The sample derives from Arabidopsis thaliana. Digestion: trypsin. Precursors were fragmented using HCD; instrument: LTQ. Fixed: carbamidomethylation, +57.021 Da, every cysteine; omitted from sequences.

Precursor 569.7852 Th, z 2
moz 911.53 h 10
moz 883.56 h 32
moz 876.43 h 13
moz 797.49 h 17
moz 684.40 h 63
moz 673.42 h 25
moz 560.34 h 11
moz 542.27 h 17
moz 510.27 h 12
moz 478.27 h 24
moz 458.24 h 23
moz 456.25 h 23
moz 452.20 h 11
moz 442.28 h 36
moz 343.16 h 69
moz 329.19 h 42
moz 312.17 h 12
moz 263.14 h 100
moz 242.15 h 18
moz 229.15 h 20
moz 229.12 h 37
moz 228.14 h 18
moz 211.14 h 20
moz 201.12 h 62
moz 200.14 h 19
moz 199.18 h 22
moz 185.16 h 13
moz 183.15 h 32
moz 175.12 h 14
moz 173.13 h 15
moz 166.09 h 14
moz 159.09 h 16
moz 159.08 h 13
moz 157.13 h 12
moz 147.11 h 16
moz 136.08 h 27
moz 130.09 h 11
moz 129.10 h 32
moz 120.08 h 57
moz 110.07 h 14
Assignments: 166.09 (y1) | 263.14 (y2) | 876.43 (b8) | 211.14 (b2-NH3) | 120.08 (F immonium)
Proposed peptide: KVLMEMGSPF (weak)